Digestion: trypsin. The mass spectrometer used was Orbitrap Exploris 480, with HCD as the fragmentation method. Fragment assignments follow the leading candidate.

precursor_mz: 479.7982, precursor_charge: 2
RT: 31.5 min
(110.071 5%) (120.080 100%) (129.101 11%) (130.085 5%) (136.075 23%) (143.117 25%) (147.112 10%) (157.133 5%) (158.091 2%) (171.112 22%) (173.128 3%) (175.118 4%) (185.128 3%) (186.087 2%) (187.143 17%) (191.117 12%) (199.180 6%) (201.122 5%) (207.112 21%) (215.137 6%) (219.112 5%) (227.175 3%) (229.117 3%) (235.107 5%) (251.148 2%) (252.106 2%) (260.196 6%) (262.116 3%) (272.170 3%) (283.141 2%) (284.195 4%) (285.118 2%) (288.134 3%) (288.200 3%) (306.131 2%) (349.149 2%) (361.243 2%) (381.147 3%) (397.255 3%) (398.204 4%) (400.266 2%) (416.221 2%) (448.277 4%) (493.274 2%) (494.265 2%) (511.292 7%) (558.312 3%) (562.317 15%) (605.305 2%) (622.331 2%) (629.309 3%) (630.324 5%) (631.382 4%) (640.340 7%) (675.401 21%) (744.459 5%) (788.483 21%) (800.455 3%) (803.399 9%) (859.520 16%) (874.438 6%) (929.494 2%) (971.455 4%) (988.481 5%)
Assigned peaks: 129.101 -> y(1)-H2O; 130.085 -> y(1)-NH3; 143.117 -> a(2); 147.112 -> y(1); 171.112 -> b(2); 260.196 -> y(2); 284.195 -> b(3); 361.243 -> y(3); 448.277 -> y(4); 562.317 -> y(5); 675.401 -> y(6); 788.483 -> y(7); 859.520 -> y(8)
Match: VALLNSTIK 99%
Modifications: none | Chemical formula: C43H79N11O13 | Monoisotopic mass: 957.5859 Da | Precursor mass error: -4.2 ppm | Matched intensity: 32% | Cleavages seen: 8 of 8 | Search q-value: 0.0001